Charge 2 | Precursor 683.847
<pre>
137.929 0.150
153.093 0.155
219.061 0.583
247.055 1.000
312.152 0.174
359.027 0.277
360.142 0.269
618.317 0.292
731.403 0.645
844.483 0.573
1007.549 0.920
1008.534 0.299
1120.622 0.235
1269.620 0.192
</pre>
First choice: PC(mmts)IYLINLSER
Certainty: 0.99
Calculated monoisotopic mass: 1365.6785 Da
Bonds covered: 6 of 10
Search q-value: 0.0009
Source protein: Obg-like ATPase 1 (OLA1, P38219)
Protein positions: 226-236
Taxon: Saccharomyces cerevisiae
Peak annotations: 247.06 -> b2, 1007.55 -> y8, 731.40 -> y6, 219.06 -> a2, 844.48 -> y7, 618.32 -> y5, 360.14 -> b3, 1120.62 -> y9, 1269.62 -> y10

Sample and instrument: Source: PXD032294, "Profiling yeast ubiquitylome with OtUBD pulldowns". The sample was obtained from Saccharomyces cerevisiae. Experimental condition: material: whole cell lysate, affinity pulldown eluate; medium: YPD; time: mid-exponential phase. The proteins were cleaved with trypsin. What were the spectra measured on? Q Exactive.